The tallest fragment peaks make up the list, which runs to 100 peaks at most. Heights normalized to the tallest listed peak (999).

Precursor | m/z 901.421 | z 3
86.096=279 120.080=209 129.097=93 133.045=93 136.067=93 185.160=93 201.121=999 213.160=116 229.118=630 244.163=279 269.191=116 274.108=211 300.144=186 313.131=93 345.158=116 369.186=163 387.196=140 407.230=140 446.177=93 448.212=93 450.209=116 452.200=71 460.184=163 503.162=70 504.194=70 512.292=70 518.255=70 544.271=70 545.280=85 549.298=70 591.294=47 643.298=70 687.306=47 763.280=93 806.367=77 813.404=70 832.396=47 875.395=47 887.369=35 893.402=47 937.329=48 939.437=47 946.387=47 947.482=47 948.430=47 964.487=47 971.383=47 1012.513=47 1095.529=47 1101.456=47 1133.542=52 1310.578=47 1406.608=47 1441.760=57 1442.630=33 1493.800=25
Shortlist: {"DLAC(cam)LGFSADLVMQSFC(cam)HTAAYPK": "90%"}
PTMs: carbamidomethylation on C4 and carbamidomethylation on C17 | Molecular formula: C119H180N30O36S3 | Calculated monoisotopic mass: 2701.2339 Da | Matched intensity: 54% | Cleavages seen: 7 of 23 | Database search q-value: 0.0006 | Residues whose order the peaks leave open: D1-L2, L5-Q14, S15-T19, P23-K24
Fragment ions:
86.10 → immonium L/I
120.08 → immonium F
133.05 → immonium C(cam)
185.16 → internal LV-CO
201.12 → a2
213.16 → internal LV
229.12 → b2
244.16 → y2
300.14 → b3
345.16 → internal LAC(cam)
407.23 → y3
460.18 → b4
549.30 → y5
591.29 → y10++
875.40 → y15-H2O++

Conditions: Digestion of the proteins employed trypsin.